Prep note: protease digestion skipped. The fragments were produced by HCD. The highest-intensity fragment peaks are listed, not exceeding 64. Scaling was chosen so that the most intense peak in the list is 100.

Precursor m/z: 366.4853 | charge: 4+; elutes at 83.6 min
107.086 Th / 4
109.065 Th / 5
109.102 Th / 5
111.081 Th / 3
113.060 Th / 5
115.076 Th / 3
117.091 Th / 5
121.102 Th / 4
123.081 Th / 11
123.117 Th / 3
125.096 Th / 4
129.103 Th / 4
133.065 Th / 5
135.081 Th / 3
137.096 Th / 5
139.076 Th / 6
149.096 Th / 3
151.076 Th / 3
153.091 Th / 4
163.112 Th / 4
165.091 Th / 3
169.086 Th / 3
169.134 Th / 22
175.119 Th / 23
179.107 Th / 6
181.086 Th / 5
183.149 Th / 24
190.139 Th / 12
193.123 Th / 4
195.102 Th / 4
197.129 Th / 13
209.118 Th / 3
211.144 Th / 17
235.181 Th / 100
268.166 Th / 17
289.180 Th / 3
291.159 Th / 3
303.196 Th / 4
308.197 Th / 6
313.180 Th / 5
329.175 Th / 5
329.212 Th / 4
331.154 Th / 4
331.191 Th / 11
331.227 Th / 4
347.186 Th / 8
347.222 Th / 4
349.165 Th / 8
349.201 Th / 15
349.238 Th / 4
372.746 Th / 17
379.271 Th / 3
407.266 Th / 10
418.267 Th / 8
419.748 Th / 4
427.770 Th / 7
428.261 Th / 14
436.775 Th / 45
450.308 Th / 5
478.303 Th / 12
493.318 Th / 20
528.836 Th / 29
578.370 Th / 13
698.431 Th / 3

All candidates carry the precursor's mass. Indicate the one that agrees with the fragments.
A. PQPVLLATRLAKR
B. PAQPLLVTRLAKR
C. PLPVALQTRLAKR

C, that is, PLPVALQTRLAKR. Matched b and y ions stand at 2 for A, 2 for B and 12 for C.

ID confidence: high, 99%
What each peak is:
175.119 → y1
183.149 → a2
211.144 → b2
268.166 → internal-PVA
308.197 → b3
329.212 → y8+++
372.746 → y6++
379.271 → a4
407.266 → b4
418.267 → y11+++
427.770 → y7-H2O++
428.261 → y7-NH3++
436.775 → y7++
450.308 → a5
478.303 → b5
493.318 → y8++
528.836 → y9++
578.370 → y10++